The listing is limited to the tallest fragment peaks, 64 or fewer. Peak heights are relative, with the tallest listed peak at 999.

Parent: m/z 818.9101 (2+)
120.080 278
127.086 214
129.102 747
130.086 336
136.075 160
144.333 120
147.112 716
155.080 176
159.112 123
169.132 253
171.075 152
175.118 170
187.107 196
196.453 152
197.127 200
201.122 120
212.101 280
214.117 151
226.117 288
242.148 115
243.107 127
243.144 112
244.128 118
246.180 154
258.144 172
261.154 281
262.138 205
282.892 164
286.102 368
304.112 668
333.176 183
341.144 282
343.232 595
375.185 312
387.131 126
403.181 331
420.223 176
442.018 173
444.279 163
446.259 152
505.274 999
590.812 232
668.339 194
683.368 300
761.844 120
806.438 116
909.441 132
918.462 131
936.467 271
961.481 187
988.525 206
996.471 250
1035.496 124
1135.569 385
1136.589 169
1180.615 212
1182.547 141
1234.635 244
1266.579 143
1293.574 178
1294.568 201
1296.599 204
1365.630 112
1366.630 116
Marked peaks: 505.274: y4, 129.102: y1-H2O, 147.112: y1, 304.112: b3, 1135.569: y10, 286.102: b3-H2O, 130.086: y1-NH3, 403.181: b4, 375.185: a4, 261.154: y2, 120.080: imm(F), 1234.635: y11, 171.075: b2-H2O, 244.128: y2-NH3, 806.438: y7, 243.144: y2-H2O
Rank 1: STDVVTNNSTLPFNK - high, 99%
Theoretical neutral mass: 1635.8104 Da
Error: -2.9 ppm
Cleavages seen: 7 of 14
Taxon: Sparus aurata
Order taken from the database: S1-D3, T6-N8, S9-L11, P12-F13

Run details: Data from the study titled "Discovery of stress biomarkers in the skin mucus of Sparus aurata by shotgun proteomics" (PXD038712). Derived from Sparus aurata. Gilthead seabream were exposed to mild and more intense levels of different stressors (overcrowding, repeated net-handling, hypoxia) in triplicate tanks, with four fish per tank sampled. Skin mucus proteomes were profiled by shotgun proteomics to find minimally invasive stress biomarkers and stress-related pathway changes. Experimental condition: material: skin mucus; treatment: hypoxia. Protease used: trypsin. Mass spectrometer used: Q Exactive.